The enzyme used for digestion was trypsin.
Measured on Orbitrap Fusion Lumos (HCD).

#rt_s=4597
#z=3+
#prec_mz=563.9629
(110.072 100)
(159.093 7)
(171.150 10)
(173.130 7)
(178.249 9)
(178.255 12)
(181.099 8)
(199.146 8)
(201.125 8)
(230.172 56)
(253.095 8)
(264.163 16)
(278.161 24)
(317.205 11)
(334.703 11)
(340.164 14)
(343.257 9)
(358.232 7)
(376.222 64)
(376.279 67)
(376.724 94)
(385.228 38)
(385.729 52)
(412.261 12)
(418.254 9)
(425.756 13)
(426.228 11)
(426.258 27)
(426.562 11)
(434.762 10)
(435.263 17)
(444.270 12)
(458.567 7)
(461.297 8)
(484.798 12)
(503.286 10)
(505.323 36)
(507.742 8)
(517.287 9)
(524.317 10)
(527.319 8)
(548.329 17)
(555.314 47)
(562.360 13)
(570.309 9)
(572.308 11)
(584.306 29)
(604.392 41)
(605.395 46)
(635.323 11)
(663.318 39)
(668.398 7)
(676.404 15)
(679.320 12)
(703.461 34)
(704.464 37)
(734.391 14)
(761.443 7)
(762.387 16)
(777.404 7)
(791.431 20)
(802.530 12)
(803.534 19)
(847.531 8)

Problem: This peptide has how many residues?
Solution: 9 residues in total.

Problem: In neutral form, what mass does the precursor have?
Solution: Neutral mass = 3 × (m/z − 1.00728) = 1688.867 Da.

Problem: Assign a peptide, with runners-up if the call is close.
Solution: [+229.1629]-SWC[+57.0215]VHDNWK[+229.1629] [high]

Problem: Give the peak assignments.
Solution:
- H immonium, 110.072
- y1, 376.279
- cleaved tag, 230.172
- b3, 663.318
- y4, 791.431
- b4, 762.387
- y3, 676.404
- a4, 734.391
- y2, 562.360
- a3, 635.323
- b1, 317.205
- b2, 503.286
- b6^2+, 507.742
- W immonium, 159.093

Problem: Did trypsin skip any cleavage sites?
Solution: No site was missed.

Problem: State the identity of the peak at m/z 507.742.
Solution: That's b6^2+ at m/z 507.742, in other words the first 6 residues (SWCVHD), charge 2+.

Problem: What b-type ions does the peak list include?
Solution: b1, b2, b3, b4 and b6.

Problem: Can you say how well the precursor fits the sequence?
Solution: The expected m/z is 563.9572, making the error +10.0 ppm.